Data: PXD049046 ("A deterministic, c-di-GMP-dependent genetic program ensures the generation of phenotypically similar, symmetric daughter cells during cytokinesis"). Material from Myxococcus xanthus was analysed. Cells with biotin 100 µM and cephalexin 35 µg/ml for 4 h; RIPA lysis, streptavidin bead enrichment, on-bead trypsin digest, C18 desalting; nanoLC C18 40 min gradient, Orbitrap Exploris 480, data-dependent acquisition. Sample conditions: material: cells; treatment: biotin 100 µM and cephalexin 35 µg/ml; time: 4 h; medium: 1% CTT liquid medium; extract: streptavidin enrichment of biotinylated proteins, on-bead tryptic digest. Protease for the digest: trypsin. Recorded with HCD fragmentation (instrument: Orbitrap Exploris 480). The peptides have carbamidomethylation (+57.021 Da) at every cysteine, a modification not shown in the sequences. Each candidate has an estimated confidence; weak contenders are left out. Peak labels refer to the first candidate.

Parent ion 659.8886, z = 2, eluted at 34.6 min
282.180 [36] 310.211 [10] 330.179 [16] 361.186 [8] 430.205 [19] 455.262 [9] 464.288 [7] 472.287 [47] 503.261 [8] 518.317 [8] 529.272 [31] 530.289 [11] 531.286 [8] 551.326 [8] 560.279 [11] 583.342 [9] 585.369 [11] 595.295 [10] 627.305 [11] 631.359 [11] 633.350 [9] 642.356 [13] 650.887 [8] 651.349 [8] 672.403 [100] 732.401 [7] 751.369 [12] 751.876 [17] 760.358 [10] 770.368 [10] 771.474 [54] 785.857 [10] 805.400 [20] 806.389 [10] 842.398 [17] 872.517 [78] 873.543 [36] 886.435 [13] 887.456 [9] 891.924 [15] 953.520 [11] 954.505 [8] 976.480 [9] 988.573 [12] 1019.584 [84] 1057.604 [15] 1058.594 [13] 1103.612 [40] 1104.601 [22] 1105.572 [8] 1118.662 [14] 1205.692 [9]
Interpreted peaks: {"y4": 472.287, "y5": 585.369, "y6": 672.403, "y7": 771.474, "y8": 872.517, "y9": 1019.584, "y10": 1118.662, "y11": 1205.692, "y4-NH3": 455.262, "y10-NH3^2": 551.326, "b3-H2O": 282.180, "b5-H2O": 530.289, "prec-H2O^2": 650.887}
Top hit: LSVFTVSLPSLR
Probability: 0.99
Modified residues: none
Formula: C61H103N15O17
Theoretical neutral mass: 1317.7656 Da
Mass error: -2.3 ppm
Explained intensity: 47%
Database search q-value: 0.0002
Neutral mass: 1317.763 Da
Order not shown by the fragments: P9-R12